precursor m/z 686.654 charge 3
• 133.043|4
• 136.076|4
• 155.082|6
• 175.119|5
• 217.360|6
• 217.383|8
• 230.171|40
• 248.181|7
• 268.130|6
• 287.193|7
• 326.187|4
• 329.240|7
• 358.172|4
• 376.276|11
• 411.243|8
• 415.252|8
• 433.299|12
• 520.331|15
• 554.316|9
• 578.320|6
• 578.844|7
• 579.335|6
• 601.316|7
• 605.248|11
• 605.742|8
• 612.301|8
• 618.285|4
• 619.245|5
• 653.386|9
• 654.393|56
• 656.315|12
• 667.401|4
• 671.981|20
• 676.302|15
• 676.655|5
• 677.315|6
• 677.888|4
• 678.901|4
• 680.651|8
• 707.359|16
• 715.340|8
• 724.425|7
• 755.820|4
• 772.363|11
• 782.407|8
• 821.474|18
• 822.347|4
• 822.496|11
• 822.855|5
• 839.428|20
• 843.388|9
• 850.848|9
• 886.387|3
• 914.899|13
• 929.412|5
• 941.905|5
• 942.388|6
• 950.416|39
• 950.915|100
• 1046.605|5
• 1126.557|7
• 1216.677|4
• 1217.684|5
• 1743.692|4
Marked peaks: -
Top hit: no reliable match

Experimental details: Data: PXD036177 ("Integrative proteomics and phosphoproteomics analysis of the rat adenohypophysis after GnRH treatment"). The sample under study is from Rattus norvegicus. Recorded for this sample: material: adenohypophysis; multiplexed conditions: negative control and GnRH (gonadorelin) treated. Digest: trypsin. Instrument: Q Exactive HF (fragmentation by HCD).